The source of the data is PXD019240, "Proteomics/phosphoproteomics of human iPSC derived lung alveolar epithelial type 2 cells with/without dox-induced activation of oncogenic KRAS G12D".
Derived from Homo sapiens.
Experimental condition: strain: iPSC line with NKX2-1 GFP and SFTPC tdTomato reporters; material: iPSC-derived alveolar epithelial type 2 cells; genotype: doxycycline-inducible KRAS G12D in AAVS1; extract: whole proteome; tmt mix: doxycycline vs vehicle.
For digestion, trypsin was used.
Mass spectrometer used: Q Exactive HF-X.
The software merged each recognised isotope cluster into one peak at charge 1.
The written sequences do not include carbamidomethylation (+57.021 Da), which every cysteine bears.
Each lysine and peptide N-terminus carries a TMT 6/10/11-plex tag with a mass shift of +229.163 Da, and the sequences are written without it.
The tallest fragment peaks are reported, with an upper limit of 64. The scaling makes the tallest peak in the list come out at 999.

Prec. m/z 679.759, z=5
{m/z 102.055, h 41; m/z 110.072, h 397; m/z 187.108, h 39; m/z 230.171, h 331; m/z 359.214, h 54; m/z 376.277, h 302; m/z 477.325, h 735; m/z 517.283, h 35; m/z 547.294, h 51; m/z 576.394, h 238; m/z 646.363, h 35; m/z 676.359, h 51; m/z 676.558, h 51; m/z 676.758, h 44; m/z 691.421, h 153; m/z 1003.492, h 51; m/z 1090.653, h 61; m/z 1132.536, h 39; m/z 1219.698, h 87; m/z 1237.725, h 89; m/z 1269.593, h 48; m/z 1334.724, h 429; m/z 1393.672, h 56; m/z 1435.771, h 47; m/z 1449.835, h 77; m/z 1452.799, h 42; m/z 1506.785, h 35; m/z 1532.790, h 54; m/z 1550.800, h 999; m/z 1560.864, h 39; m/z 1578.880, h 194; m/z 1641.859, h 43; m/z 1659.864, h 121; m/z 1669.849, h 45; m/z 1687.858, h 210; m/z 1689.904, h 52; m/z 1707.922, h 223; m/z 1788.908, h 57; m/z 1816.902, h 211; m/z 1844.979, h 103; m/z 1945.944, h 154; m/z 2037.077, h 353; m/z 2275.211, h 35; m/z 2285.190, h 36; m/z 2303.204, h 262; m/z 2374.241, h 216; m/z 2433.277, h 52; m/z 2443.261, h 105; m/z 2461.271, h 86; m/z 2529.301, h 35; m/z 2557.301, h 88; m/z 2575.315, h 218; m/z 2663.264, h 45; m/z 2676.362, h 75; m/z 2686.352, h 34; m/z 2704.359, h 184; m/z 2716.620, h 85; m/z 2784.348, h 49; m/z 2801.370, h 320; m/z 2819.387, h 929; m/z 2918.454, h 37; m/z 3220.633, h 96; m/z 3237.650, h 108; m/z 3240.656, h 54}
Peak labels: 102.06 [Imm-E], 110.07 [Imm-H], 187.11 [int SV], 230.17 [cleaved tag], 359.21 [b1], 376.28 [y1], 477.33 [y2], 547.29 [b3], 576.39 [y3], 646.36 [b4], 676.36 [parent-NH3(5+)], 676.56 [parent-NH3(5+) iso1], 676.76 [parent-NH3(5+) iso2], 691.42 [y4], 1090.65 [b6], 1219.70 [b7], 1334.72 [b8], 1435.77 [b9], 1449.84 [y9], 1532.79 [b10-H2O], 1550.80 [b10], 1560.86 [y10-H2O], 1578.88 [y10], 1659.86 [a11], 1669.85 [b11-H2O], 1687.86 [b11], 1689.90 [y11-H2O], 1707.92 [y11], 1788.91 [a12], 1816.90 [b12], 1844.98 [y12], 1945.94 [b13], 2275.21 [a14], 2285.19 [b14-H2O], 2303.20 [b14], 2374.24 [b15], 2433.28 [a16], 2443.26 [b16-H2O], 2461.27 [b16], 2557.30 [b17-H2O], 2575.32 [b17], 2676.36 [a18], 2686.35 [b18-H2O], 2704.36 [b18], 2801.37 [b19-H2O], 2819.39 [b19], 2918.45 [b20]
ID: ETSVSKEDTDHEEKASNEDVTK, probability 0.99
Molecular formula: C131[13C]16H240N32[15N]4O54 | Calculated monoisotopic mass: 3393.7559 Da | From protein: PC4 and SFRS1-interacting protein (PSIP1, O75475) | Residues: 114-135 | Species: Homo sapiens | Precursor neutral mass: 3393.759 Da